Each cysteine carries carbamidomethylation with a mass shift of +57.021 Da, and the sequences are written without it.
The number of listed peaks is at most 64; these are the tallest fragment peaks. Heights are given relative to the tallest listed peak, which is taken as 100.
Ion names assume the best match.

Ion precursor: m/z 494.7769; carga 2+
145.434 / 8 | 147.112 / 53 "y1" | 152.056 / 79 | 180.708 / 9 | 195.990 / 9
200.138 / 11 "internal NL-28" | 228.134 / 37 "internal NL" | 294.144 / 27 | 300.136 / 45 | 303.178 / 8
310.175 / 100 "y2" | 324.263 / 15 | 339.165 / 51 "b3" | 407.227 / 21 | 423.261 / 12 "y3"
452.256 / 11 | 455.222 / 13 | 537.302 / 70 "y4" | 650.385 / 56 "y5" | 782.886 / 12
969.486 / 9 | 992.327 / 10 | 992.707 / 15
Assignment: [Gln->pyro-Glu]-QNLLNLYK - 99%
Theoretical neutral mass: 987.5389 Da
Error: +0.3 ppm
Share of listed intensity explained: 57%
Bond coverage: 5 of 7
From protein: Pre-rRNA-processing protein Ipi1 N-terminal domain-containing protein (CELE_Y48A6C.4, Q9XWK5)
Location: 122-129
Taxon: Caenorhabditis elegans
Precursor neutral mass: 987.539 Da
Residues the ladder does not order: Q1-L3

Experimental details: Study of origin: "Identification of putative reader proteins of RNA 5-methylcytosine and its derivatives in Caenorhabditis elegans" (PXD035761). In terms of species, the sample is from Caenorhabditis elegans. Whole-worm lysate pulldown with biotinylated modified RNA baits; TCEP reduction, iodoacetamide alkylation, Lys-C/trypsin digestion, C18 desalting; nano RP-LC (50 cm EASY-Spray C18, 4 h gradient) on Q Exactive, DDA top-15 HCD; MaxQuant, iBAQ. Conditions of this sample: material: whole worm lysate, RNA bait pulldown; time: gravid adult; medium: NGM plates with E. coli HB101. The proteins were cleaved with trypsin. Data were collected on Q Exactive. Fragment peaks have been charge-reduced to 1+ wherever their charge could be determined.